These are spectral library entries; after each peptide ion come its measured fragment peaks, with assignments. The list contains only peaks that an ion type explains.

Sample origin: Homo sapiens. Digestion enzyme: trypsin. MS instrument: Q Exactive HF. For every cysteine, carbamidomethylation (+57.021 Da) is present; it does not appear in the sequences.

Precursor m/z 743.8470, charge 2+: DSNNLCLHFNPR
110.072 Th, 9 [Imm-H]
120.081 Th, 9 [Imm-F]
133.043 Th, 4 [Imm-C(cam)]
175.071 Th, 9 [a2]
175.119 Th, 15 [y1]
184.072 Th, 6 [int(SN-18)]
185.056 Th, 4 [b2-18]
201.098 Th, 3 [int(NN-28)]
202.082 Th, 7 [int(SN)]
203.067 Th, 11 [b2]
229.093 Th, 14 [int(NN)]
251.149 Th, 3 [int(LH)]
255.144 Th, 11 [y2-17]
272.171 Th, 56 [y2]
299.098 Th, 9 [b3-18]
316.125 Th, 6 [int(SNN)]
317.108 Th, 9 [b3]
342.177 Th, 5 [int(NNL)]
369.188 Th, 9 [y3-17]
386.215 Th, 43 [y3]
399.177 Th, 6 [int(HFN)]
403.155 Th, 5 [a4]
411.184 Th, 8 [int(CLH)]
413.141 Th, 9 [b4-18]
414.126 Th, 17 [b4-17]
429.206 Th, 4 [int(SNNL)]
431.150 Th, 31 [b4]
463.716 Th, 6 [y7-17^2]
472.231 Th, 9 [y7^2]
512.265 Th, 3 [int(LHFN)]
516.240 Th, 5 [a5]
526.221 Th, 4 [b5-18]
527.210 Th, 13 [b5-17]
528.772 Th, 9 [y8^2]
533.283 Th, 64 [y4]
544.236 Th, 27 [b5]
558.245 Th, 4 [int(CLHF)]
585.795 Th, 6 [y9^2]
634.302 Th, 4 [y10-17^2]
642.817 Th, 7 [y10^2]
653.314 Th, 6 [y5-17]
670.341 Th, 100 [y5]
686.332 Th, 7 [y11^2]
687.237 Th, 5 [b6-17]
704.262 Th, 6 [b6]
735.332 Th, 14 [parent-17^2]
783.425 Th, 55 [y6]
800.326 Th, 4 [b7-17]
926.424 Th, 9 [y7-17]
937.383 Th, 5 [b8-17]
943.455 Th, 98 [y7]
954.415 Th, 13 [b8]
1056.539 Th, 30 [y8]
1084.460 Th, 3 [b9-17]
1101.473 Th, 6 [b9]
1170.593 Th, 11 [y9]
1215.517 Th, 4 [b10]
Conf.: 99%